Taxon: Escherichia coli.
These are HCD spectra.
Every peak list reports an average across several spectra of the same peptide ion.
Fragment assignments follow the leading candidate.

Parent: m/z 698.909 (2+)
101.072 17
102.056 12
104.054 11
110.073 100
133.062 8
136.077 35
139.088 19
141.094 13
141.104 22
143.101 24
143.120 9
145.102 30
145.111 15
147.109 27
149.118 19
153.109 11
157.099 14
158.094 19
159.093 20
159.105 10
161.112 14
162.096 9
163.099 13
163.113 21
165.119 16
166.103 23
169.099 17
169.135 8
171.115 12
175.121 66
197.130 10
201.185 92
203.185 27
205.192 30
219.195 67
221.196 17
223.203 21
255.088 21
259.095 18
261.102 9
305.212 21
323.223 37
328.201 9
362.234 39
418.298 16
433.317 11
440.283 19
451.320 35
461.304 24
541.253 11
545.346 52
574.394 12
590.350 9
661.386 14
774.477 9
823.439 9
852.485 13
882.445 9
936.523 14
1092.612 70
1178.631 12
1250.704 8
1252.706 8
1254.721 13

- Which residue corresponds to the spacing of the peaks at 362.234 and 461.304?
  Between the peaks lies a gap of 99.070, matching valine (V), for which the residue mass is 99.068.

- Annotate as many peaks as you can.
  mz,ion
175.121,y1 +R
545.346,y5
823.439,y7 +YD
936.523,y8 +L
362.234,b1 +[iTRAQ8plex]-G
461.304,b2 +V
574.394,b3 +L
852.485,b5 +YD
158.094,y1-NH3
328.201,y3-NH3
136.077,imm(Y)
305.212,intact tag

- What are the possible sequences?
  {"[iTRAQ8plex]-GVLYDSLGLR": "99%"}

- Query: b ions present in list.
  b1, b2, b3 and b5.

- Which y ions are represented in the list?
  y1, y5, y7 and y8.

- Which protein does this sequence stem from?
  Lipoprotein NlpI (nlpI, P0AFB1), residues 69 to 78.